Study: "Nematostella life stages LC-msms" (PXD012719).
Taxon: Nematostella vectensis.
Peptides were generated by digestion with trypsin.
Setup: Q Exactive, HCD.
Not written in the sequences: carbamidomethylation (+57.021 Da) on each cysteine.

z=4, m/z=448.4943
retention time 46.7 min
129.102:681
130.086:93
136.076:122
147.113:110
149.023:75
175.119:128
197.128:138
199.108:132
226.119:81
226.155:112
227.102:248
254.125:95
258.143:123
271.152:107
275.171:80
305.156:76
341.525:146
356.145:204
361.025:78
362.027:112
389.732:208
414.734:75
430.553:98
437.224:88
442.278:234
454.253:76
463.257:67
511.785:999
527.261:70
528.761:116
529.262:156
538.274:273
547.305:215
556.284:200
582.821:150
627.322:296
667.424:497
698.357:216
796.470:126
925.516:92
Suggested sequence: NRPSTAAAPEEPKPVAR (confidence 0.99)
Modified residues: none; Formula: C76H127N25O25; Theoretical neutral mass: 1789.9435 Da; Precursor error: +2.6 ppm; Source protein: TOG domain-containing protein (NEMVEDRAFT_v1g183698, A7RZB8); Protein's organism: Nematostella vectensis; Observed mass: 1789.948 Da; Residues whose order the peaks leave open: N1-R2, P3-T5, P12-K13, P14-A16
Identified fragments:
129.102:681 "?"
130.086:93 "?"
136.076:122 "?"
147.113:110 "?"
149.023:75 "?"
175.119:128 "y1"
197.128:138 "internal-PV"
199.108:132 "internal-PE-CO"
226.119:81 "?"
226.155:112 "internal-PK"
227.102:248 "internal-PE"
254.125:95 "b2-NH3"
258.143:123 "?"
271.152:107 "b2"
275.171:80 "?"
305.156:76 "b6-H2O++"
341.525:146 "y9+++"
356.145:204 "internal-PEE"
361.025:78 "?"
362.027:112 "?"
389.732:208 "y7-H2O++"
414.734:75 "?"
430.553:98 "?"
437.224:88 "b4-H2O"
442.278:234 "y4"
454.253:76 "y8-H2O++"
463.257:67 "y8++"
511.785:999 "y9++"
527.261:70 "?"
528.761:116 "?"
529.262:156 "?"
538.274:273 "b5-H2O"
547.305:215 "y10++"
556.284:200 "b5"
582.821:150 "y11++"
627.322:296 "b6"
667.424:497 "y6"
698.357:216 "b7"
796.470:126 "y7"
925.516:92 "y8"